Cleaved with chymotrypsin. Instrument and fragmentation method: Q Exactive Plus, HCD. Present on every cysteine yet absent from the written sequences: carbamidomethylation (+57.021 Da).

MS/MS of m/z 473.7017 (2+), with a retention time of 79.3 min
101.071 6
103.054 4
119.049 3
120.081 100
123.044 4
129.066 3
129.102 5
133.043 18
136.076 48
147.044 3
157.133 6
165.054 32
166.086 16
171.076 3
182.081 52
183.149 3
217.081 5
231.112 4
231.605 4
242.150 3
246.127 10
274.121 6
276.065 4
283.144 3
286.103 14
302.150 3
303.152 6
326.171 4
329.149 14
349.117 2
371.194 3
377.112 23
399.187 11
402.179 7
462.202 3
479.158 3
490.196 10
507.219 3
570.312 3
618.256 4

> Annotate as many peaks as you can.
182.081  y(1) +Y
329.149  y(2) +F
217.081  b(2) +TD
377.112  b(3) +C
490.196  b(4) +L
618.256  b(5) +Q
349.117  a(3)
462.202  a(4)
242.150  int LQ
246.127  int CL-CO
274.121  int CL
276.065  int DC
402.179  int CLQ
101.071  Q immonium
120.081  F immonium
133.043  C(cam) immonium
136.076  Y immonium

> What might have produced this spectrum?
TDCLQFY
ID confidence: very likely, 95%
Runners-up: n/a

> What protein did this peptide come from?
Reticulon-1 (RTN1, Q16799), residues 676 to 682.

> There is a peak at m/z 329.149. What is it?
The peak at m/z 329.149 is assigned to y(2), which represents the last 2 residues (FY), charge 1+.

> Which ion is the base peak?
The peak at m/z 120.081 comes from F immonium, that is, the immonium ion of phenylalanine.